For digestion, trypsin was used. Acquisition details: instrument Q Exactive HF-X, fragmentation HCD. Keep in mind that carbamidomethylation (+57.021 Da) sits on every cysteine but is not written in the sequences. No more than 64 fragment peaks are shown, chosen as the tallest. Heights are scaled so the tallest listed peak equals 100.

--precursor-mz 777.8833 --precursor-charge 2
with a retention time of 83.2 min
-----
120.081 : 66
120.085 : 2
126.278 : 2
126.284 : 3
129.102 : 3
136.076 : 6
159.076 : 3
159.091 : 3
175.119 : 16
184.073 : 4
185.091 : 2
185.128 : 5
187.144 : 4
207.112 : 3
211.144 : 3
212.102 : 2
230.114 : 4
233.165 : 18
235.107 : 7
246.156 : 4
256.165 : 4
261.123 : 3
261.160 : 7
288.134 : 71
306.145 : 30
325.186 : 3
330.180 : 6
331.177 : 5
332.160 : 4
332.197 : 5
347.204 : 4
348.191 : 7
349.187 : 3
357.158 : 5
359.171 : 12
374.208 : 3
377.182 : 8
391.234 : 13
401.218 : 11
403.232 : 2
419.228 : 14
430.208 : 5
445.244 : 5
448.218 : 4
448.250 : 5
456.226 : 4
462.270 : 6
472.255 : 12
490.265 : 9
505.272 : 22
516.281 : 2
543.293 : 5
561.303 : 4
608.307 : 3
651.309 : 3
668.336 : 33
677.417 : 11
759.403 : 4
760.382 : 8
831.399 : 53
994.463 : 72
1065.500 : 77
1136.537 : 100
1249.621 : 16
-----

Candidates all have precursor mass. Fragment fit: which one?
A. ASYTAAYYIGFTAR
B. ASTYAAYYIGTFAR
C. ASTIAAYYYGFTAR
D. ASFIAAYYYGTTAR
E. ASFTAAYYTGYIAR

Answer: D
Count the b and y ions that match: 4 for A, 3 for B, 4 for C, 16 for D and 5 for E.

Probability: 99%
Matched peaks: imm. F (120.081), imm. Y (136.076), b2 (159.076), y1 (175.119), int. IA (185.128), int. SF-CO (207.112), int. FI-CO (233.165), int. SF (235.107), y2 (246.156), int. IAA (256.165), int. FI (261.160), b3-H2O (288.134), b3 (306.145), y3-NH3 (330.180), int. FIA (332.197), y3 (347.204), int. SFI (348.191), a4 (391.234), b4-H2O (401.218), int. FIAA (403.232), b4 (419.228), y4 (448.250), a5 (462.270), b5-H2O (472.255), b5 (490.265), y5 (505.272), b6-H2O (543.293), b6 (561.303), y6-NH3 (651.309), y6 (668.336), y7 (831.399), y8 (994.463), y9 (1065.500), y10 (1136.537), y11 (1249.621)